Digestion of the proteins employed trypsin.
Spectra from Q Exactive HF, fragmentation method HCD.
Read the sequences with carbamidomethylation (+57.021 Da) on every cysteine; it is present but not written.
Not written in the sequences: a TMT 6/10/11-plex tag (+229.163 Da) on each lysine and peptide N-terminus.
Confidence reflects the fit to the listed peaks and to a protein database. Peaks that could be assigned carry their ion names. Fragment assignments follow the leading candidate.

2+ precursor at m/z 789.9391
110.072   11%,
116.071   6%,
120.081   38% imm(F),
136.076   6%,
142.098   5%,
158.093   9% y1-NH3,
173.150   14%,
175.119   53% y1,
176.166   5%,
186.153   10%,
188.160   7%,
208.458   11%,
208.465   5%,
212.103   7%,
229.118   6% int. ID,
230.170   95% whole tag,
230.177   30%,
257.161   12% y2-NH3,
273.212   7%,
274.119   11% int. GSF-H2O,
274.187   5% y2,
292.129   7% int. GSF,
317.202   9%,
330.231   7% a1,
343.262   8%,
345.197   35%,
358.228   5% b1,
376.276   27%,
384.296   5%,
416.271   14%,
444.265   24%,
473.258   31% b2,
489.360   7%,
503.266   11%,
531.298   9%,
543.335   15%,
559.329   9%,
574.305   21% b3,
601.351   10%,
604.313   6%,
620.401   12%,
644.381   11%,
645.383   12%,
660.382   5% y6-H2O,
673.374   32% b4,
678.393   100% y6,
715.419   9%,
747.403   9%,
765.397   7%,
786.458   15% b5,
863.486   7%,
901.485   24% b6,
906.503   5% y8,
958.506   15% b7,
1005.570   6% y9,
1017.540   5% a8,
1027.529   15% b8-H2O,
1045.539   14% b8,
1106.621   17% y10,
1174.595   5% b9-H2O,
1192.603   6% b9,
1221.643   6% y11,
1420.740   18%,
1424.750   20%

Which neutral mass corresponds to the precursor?
Subtract 1.00728 from the m/z and multiply the result by 2: 1577.864 Da.

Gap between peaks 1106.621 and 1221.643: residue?
Gap: 115.022 | Match: aspartate (D) | Residue mass: 115.027

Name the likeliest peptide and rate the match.
QDTVIDGSFIVR
Confidence in the match: 0.99
Probably co-isolated: DVVTAAGDMLK [z=2] - y1 376.28, b2 444.27, y2 489.36, b3 543.34, y3 620.40, b4 644.38, b5 715.42, y6 863.49